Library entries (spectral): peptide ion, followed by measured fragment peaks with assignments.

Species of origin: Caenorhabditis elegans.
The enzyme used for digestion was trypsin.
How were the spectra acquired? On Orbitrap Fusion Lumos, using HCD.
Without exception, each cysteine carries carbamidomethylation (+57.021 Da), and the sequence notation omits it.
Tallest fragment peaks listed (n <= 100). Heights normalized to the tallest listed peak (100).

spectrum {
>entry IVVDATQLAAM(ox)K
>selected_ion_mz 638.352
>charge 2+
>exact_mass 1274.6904
#mz,Int.,annotation
110.071,3,
116.978,3,
120.081,3,
129.103,7,y1-H2O+
133.325,3,
136.076,5,
140.071,4,
147.113,11,y1+
159.093,4,
159.206,3,
171.149,8,
174.159,3,
175.119,8,
178.235,4,
178.250,8,
185.092,4,
185.165,100,a2+
187.108,4,
197.129,5,
199.109,5,
203.103,32,
213.160,83,b2+
215.103,9,
215.139,15,
225.122,4,
231.098,48,
237.124,11,
243.135,15,
256.732,4,
286.142,6,internal-VDA
294.150,8,y2+
301.188,5,y3-CH4SO+
301.953,4,
312.156,5,
312.226,5,b3+
344.186,5,
365.187,20,y3+
368.106,6,
372.226,9,y4-CH4SO+
385.208,4,internal-VVDA
399.226,5,
414.273,37,
436.225,24,y4+
446.214,5,
454.158,5,
466.257,12,
485.311,6,y5-CH4SO+
490.514,5,
523.296,11,
529.263,7,
549.307,25,y5+
587.353,8,
599.085,4,
602.353,17,
620.343,9,
629.338,9,
648.315,5,
677.374,9,y6+
699.365,6,
714.421,6,y7-CH4SO+
715.437,9,
735.374,14,
772.282,10,
778.417,18,y7+
785.453,14,y8-CH4SO+
802.471,32,
812.407,8,
849.453,27,y8+
850.441,11,
898.455,6,
900.482,29,y9-CH4SO+
920.441,16,
931.514,28,
946.467,6,y9-H2O+
963.480,7,
964.483,56,y9+
999.549,48,y10-CH4SO+
1012.493,11,
1031.464,5,
1033.512,6,
1044.599,28,
1045.586,23,
1046.570,11,
1063.549,73,y10+
1162.614,8,y11+
}
P(correct): 99%

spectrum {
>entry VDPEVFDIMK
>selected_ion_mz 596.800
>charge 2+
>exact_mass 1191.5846
#mz,Int.,annotation
120.081,12,immonium F
129.103,7,y1-H2O+
130.087,6,y1-NH3+
136.076,4,
141.103,6,
143.119,4,
147.113,13,y1+
169.098,13,
173.130,5,
175.119,7,
178.248,7,
183.114,5,
185.093,7,
187.109,19,a2+
187.145,12,
198.088,4,
199.108,23,
199.181,10,
201.124,92,
201.145,4,
213.089,9,
215.104,17,b2+
217.137,7,
227.104,40,
229.119,29,
233.166,5,
239.115,5,
242.152,4,
245.131,5,
278.154,14,y2+
296.125,16,
314.136,7,
326.173,19,internal-PEV
342.167,12,
360.161,12,internal-DIM
362.175,7,internal-VFD
367.199,4,
370.707,5,
371.206,5,
376.192,13,
379.713,8,
383.304,5,
391.239,13,y3+
395.196,6,
413.206,10,
473.242,10,internal-PEVF
475.257,5,internal-VFDI
480.748,5,y8-H2O++
486.348,5,
489.280,10,
489.754,100,y8++
491.214,5,internal-EVFD
506.269,7,y4+
514.344,14,
529.746,4,
535.286,5,
542.263,4,
561.270,8,
570.257,4,
579.277,13,
588.269,28,internal-PEVFD
590.327,23,
601.350,13,
627.427,6,
653.334,33,y5+
657.893,24,
661.363,17,
673.361,5,
701.347,11,
708.370,8,
714.436,31,
728.305,6,
742.453,7,
747.427,8,
752.401,66,y6+
758.417,29,
770.948,4,
771.445,8,
779.399,14,
779.954,51,
780.451,77,
783.484,5,
801.489,7,
845.448,8,
850.440,16,
855.537,7,
863.435,8,y7-H2O+
880.433,6,
881.443,49,y7+
910.579,4,
932.476,21,
935.506,4,
942.568,7,
978.493,47,y8+
993.528,5,
1011.577,7,
1045.561,16,
1093.516,6,y9+
1201.678,6,
1202.702,4,
}
P(correct): 99%